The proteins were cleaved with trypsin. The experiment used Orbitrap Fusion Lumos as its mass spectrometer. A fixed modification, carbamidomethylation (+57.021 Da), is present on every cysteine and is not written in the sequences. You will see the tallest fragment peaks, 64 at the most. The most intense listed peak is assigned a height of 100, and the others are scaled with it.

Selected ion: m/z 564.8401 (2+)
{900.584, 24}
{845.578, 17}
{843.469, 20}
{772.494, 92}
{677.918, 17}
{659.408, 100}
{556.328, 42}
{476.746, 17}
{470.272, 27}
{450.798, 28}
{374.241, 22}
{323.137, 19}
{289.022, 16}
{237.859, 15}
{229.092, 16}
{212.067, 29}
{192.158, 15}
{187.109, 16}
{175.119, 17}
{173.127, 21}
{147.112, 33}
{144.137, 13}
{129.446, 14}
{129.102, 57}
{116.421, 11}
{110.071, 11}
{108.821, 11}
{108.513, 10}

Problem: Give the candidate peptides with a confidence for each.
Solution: NNKLTALNLK (99%)

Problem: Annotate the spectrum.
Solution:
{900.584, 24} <y8>
{845.578, 17} <unknown>
{843.469, 20} <unknown>
{772.494, 92} <y7>
{677.918, 17} <unknown>
{659.408, 100} <y6>
{556.328, 42} <precursor-NH3^2>
{476.746, 17} <unknown>
{470.272, 27} <b4>
{450.798, 28} <y8^2>
{374.241, 22} <y3>
{323.137, 19} <unknown>
{289.022, 16} <unknown>
{237.859, 15} <unknown>
{229.092, 16} <b2>
{212.067, 29} <b2-NH3>
{192.158, 15} <unknown>
{187.109, 16} <unknown>
{175.119, 17} <unknown>
{173.127, 21} <unknown>
{147.112, 33} <y1>
{144.137, 13} <unknown>
{129.446, 14} <unknown>
{129.102, 57} <y1-H2O>
{116.421, 11} <unknown>
{110.071, 11} <unknown>
{108.821, 11} <unknown>
{108.513, 10} <unknown>

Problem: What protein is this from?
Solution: Regulator of chromosome condensation, RCC1 (Fjoh_1189, A5FKP6), residues 1359 to 1368.

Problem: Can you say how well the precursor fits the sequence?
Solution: The calculated m/z equals 564.8404; accordingly, the error equals -0.5 ppm.

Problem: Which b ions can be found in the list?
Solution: b2 and b4.